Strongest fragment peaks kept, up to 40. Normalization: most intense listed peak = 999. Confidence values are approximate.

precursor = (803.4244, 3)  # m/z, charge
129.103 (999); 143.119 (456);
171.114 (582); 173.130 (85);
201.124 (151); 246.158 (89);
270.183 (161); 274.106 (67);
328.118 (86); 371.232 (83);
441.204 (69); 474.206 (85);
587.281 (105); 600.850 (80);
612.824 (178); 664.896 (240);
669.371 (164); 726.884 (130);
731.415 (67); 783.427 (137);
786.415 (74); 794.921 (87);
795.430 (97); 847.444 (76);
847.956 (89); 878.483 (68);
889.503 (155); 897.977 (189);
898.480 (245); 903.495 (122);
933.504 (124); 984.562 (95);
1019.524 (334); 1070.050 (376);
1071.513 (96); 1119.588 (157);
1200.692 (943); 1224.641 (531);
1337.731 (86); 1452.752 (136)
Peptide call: AVVTGDATQIDLPSHTASGLVEAR
Reliability: near certain
Could also be: none found
Mods: none | Molecular formula: C102H170N30O37 | Calculated monoisotopic mass: 2407.2343 Da | Mass error: +7.1 ppm | Explained intensity: 59% | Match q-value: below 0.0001 | Precursor neutral mass: 2407.251 Da
Assigned peaks:
129.103 (999) = ?; 143.119 (456) = a2;
171.114 (582) = b2; 173.130 (85) = VT-CO internal;
201.124 (151) = VT internal; 246.158 (89) = y2;
270.183 (161) = b3; 274.106 (67) = TGD internal;
328.118 (86) = ?; 371.232 (83) = b4;
441.204 (69) = ?; 474.206 (85) = ?;
587.281 (105) = ?; 600.850 (80) = ?;
612.824 (178) = y12^2+; 664.896 (240) = ?;
669.371 (164) = y13^2+; 726.884 (130) = y14^2+;
731.415 (67) = y7; 783.427 (137) = y15^2+;
786.415 (74) = ?; 794.921 (87) = b16-H2O^2+;
795.430 (97) = ?; 847.444 (76) = y16^2+;
847.956 (89) = ?; 878.483 (68) = ?;
889.503 (155) = ?; 897.977 (189) = y17^2+;
898.480 (245) = y17^2+ 13C; 903.495 (122) = y9;
933.504 (124) = y18^2+; 984.562 (95) = ?;
1019.524 (334) = y20^2+; 1070.050 (376) = y21^2+;
1071.513 (96) = ?; 1119.588 (157) = y22^2+;
1200.692 (943) = ?; 1224.641 (531) = y12;
1337.731 (86) = y13; 1452.752 (136) = y14

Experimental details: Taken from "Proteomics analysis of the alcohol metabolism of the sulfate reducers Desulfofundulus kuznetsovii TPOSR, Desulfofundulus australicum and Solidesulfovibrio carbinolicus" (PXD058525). Recorded for this sample: material: cells; genotype: wild type; treatment: electron donor: ethanol; dose: 20 mM; medium: sulfate basal medium with cobalt and vitamin B12; time: mid-exponential phase. Digestion of the proteins employed trypsin. The peptide ions were fragmented by HCD; the mass spectrometer was Orbitrap Exploris 480.